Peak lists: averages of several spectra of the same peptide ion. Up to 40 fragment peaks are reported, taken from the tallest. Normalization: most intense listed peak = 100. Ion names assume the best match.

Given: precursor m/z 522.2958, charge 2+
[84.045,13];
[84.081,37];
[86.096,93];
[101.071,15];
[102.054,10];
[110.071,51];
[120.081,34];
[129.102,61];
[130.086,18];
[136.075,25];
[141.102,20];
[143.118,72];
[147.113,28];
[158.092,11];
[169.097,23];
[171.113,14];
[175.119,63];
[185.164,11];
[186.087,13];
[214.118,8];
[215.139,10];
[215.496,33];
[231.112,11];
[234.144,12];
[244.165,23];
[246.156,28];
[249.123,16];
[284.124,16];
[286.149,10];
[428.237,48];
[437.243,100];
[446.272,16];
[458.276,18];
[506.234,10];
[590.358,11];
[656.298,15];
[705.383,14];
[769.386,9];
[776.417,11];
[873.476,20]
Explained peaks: 86.096 imm(L/I) | 141.102 internal-PA-28 | 143.118 a2 | 158.092 y1-17 | 169.097 internal-PA | 171.113 b2 | 175.119 y1 | 246.156 y2 | 284.124 internal-PAD | 428.237 y8-18(2+) | 437.243 y8(2+) | 446.272 y4 | 590.358 y5 | 705.383 y6 | 776.417 y7 | 873.476 y8
Best hit: GIPADK(ox)ISAR (0.99)
PTMs: oxidation on K6; Share of listed intensity explained: 53%; Bonds covered: 7 of 9; Protein's organism: Escherichia coli

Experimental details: organism=Escherichia coli. MS2 fragmentation method: HCD.